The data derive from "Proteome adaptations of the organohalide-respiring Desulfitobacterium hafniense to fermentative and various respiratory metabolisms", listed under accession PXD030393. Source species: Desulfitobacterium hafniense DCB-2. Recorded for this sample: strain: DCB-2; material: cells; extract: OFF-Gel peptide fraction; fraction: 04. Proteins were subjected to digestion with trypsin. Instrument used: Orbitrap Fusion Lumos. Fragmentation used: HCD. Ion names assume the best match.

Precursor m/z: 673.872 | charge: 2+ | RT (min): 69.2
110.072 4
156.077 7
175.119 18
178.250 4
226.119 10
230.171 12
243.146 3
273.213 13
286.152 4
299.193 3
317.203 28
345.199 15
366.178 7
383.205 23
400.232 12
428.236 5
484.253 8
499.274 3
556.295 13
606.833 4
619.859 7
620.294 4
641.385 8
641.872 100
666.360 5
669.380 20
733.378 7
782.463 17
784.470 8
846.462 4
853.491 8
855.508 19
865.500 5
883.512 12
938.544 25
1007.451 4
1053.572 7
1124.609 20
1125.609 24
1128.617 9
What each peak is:
175.12	y1 +R
400.23	y3 +PQ
784.47	y7
855.51	y8 +A
345.20	b1 +(tmt)-D
620.29	b4 +M(ox)AG
733.38	b5 +L
846.46	b6 +L
286.15	y2-NH3
383.21	y3-NH3
484.25	y4-NH3
938.54	y9-CH4SO
428.24	b2-CH4SO
499.27	b3-CH4SO
556.30	b4-CH4SO
669.38	b5-CH4SO
782.46	b6-CH4SO
883.51	b7-CH4SO
317.20	a1
641.87	precursor-CH4SO²⁺
230.17	whole tag
Putative IDs:
#1 (tmt)-DM(ox)AGLLTPQR: 99%
Chemical formula: C54[13C]4H100N15[15N]O18S; Calculated mass: 1345.7227 Da; Precursor neutral mass: 1345.729 Da; Residues the ladder does not order: P8-Q9